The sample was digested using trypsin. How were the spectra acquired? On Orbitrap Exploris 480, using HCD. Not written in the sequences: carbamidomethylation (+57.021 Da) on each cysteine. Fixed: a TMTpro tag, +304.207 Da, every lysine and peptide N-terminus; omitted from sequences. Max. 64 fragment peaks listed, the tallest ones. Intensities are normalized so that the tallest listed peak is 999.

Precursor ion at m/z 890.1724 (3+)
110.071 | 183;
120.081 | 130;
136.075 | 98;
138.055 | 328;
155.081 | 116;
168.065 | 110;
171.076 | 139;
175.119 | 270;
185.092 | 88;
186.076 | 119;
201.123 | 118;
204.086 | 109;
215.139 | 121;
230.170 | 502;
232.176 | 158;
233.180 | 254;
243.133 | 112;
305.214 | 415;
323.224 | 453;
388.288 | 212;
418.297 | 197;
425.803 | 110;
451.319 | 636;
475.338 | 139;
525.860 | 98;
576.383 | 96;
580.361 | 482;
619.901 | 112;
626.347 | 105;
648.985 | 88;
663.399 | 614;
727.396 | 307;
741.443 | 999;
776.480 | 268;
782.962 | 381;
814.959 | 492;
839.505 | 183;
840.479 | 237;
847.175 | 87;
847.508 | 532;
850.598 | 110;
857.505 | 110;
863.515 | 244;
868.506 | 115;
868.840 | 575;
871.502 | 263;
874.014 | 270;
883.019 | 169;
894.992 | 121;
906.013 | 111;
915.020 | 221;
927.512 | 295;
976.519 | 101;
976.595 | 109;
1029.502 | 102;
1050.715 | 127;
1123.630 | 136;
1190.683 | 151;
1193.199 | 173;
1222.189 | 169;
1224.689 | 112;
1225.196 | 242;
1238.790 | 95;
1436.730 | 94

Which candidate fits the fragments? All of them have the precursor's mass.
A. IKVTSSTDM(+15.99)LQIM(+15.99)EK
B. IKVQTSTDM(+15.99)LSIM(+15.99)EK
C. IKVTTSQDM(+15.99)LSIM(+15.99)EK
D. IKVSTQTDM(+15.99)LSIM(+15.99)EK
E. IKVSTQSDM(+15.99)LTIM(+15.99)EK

It is C, IKVTTSQDM(+15.99)LSIM(+15.99)EK.

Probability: 0.99
Annotation: 305.214 (intact tag), 418.297 (b_1), 425.803 (b_2++), 451.319 (y_1), 475.338 (b_3++), 525.860 (b_4++), 576.383 (b_5++), 580.361 (y_2), 619.901 (b_6++), 663.399 (y_3-CH4SO), 727.396 (y_3), 741.443 (b_8++), 776.480 (y_4-CH4SO), 814.959 (b_9++), 840.479 (y_4), 850.598 (b_2), 863.515 (y_5-CH4SO), 868.840 (precursor-CH4SO+++), 871.502 (b_10++), 906.013 (b_11-H2O++), 915.020 (b_11++), 927.512 (y_5), 976.595 (y_6-CH4SO), 1050.715 (b_4), 1123.630 (y_7-CH4SO), 1238.790 (b_6)